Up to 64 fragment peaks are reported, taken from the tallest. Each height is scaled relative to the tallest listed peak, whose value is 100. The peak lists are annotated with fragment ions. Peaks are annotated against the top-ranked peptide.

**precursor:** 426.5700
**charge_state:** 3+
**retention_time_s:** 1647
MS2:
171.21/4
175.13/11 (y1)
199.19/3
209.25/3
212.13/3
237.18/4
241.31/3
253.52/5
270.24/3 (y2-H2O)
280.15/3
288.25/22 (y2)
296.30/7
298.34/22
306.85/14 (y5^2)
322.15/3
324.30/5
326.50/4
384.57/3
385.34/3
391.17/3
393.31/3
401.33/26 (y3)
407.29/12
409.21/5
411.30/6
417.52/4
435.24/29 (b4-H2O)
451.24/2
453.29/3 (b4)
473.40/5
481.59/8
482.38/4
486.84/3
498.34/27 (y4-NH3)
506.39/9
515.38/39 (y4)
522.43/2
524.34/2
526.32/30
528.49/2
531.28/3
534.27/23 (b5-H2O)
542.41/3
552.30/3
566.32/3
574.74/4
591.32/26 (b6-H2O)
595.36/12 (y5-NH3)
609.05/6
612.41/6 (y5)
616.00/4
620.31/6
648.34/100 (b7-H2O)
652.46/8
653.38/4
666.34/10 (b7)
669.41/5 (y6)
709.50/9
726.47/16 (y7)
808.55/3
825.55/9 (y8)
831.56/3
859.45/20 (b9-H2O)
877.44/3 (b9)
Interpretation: ESVHVGGPNLIR (99%)
Modifications: none | Monoisotopic mass: 1276.6888 Da | Bond coverage: 8 of 11 | Residues whose order the peaks leave open: E1-H4

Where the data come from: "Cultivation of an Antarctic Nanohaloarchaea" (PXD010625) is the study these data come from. The protein sample was treated with trypsin for digestion. The instrument in this experiment was Orbitrap Fusion Lumos. MS2 resolution: low (0.5 m/z tolerance).